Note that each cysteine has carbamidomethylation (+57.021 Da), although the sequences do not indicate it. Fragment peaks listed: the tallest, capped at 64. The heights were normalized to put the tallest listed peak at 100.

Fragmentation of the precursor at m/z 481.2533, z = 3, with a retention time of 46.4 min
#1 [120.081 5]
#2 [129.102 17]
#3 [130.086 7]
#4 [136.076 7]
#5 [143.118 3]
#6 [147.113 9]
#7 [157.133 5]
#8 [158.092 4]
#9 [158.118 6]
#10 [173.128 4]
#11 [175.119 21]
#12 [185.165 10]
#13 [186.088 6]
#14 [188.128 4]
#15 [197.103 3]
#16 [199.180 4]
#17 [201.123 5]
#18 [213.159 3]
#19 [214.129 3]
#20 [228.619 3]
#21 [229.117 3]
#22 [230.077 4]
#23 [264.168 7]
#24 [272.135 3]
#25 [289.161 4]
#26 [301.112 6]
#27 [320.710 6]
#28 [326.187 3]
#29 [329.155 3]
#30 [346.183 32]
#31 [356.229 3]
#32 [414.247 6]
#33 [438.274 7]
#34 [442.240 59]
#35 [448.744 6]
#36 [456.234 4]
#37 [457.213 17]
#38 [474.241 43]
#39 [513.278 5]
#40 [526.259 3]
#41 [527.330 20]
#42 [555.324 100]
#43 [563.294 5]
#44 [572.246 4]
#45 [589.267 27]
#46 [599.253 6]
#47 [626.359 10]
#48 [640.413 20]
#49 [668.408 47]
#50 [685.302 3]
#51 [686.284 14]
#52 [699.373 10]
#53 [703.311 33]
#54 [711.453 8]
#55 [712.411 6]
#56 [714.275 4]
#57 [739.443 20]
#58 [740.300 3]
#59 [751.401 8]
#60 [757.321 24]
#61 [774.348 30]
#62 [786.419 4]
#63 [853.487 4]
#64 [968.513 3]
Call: GRVEILANDQGNR (about even, 50%) or GRVEIIANDQGNR (about even, 50%)
Leucine and isoleucine cannot be told apart here.
Annotated peaks (top candidate): 555.324 -> b5, 442.240 -> b4, 668.408 -> b6, 474.241 -> y4, 703.311 -> y6, 346.183 -> y3, 774.348 -> y7, 589.267 -> y5, 757.321 -> y7-NH3, 175.119 -> y1, 640.413 -> a6, 527.330 -> a5, 739.443 -> b7, 457.213 -> y4-NH3, 686.284 -> y6-NH3, 711.453 -> a7, 301.112 -> internal AND, 414.247 -> a4, 186.088 -> internal AN, 201.123 -> internal VE-CO, 572.246 -> y5-NH3, 853.487 -> b8, 230.077 -> internal ND, 158.092 -> y1-NH3, 289.161 -> y2, 456.234 -> y4-H2O, 229.117 -> internal VE, 197.103 -> b2-NH3, 329.155 -> y3-NH3, 968.513 -> b9, 214.129 -> b2, 272.135 -> y2-NH3, 685.302 -> y6-H2O

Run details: organism=Homo sapiens. The sample: run type: fraction series; strain: HEK293; material: cells; dose: 250 µg peptide; fraction: 05. These are HCD spectra.